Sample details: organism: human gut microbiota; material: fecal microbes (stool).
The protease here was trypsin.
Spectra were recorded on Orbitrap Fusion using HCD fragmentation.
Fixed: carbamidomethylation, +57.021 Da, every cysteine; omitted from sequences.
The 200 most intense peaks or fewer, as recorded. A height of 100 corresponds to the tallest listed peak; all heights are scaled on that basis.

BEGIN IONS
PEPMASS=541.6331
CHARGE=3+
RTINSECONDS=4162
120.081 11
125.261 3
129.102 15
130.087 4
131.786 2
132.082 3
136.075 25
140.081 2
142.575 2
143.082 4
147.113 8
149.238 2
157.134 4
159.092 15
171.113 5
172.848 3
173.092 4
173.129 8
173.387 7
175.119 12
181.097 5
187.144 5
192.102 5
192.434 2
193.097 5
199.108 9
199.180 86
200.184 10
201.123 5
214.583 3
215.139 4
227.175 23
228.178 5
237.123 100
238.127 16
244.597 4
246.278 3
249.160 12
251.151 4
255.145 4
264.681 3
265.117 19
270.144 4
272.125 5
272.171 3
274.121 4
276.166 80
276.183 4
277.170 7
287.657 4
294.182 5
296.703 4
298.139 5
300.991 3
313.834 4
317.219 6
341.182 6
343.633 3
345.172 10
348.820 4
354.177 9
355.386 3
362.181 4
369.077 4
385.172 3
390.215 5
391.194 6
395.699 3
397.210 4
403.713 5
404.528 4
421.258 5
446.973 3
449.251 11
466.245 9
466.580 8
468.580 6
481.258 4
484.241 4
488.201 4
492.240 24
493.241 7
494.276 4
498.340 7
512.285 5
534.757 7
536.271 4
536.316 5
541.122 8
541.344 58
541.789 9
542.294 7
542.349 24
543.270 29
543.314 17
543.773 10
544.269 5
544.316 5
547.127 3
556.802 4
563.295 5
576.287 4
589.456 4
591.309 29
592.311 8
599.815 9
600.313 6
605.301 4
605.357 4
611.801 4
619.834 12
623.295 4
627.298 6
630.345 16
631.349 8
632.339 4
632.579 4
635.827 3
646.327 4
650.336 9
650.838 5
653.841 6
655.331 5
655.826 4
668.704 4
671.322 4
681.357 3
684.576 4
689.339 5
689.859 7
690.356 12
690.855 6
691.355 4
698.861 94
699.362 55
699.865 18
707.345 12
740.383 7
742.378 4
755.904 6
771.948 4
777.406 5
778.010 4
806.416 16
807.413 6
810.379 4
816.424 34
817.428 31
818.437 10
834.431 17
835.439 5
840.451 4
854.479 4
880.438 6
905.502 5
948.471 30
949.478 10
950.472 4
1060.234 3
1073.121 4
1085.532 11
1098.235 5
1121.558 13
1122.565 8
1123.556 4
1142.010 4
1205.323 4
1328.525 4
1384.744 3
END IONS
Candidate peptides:
* ILPTLHNGSVVTDTR (secure, 99%)
Elemental formula: C70H119N21O23
Theoretical neutral mass: 1621.8788 Da
Mass error: -0.8 ppm
Measured neutral mass: 1621.877 Da
Residues whose order the peaks leave open: S9-V10
Matched peaks:
175.119 y(1)
276.166 y(2)
391.194 y(3)
492.240 y(4)
591.309 y(5)
777.406 y(7)
834.431 y(8)
948.471 y(9)
1085.532 y(10)
543.270 y(10)^2
599.815 y(11)^2
650.336 y(12)^2
698.861 y(13)^2
466.245 y(13)^3
227.175 b(2)
816.424 y(8)-H2O
534.757 y(10)-NH3^2
689.859 y(13)-H2O^2
199.180 a(2)
171.113 PT-CO internal
173.129 VT-CO internal
181.097 PT-H2O internal
187.144 TL-CO internal
199.108 PT internal
201.123 VT internal
215.139 TL internal
251.151 LH internal
449.251 PTLH internal
563.295 PTLHN internal
200.184 a(2) iso1
228.178 b(2) iso1
277.170 y(2) iso1
466.580 y(13)^3 iso1
493.241 y(4) iso1
543.773 y(10)^2 iso1
592.311 y(5) iso1
600.313 y(11)^2 iso1
650.838 y(12)^2 iso1
699.362 y(13)^2 iso1
699.865 y(13)^2 iso2
817.428 y(8)-H2O iso1
818.437 y(8)-H2O iso2
835.439 y(8) iso1
949.478 y(9) iso1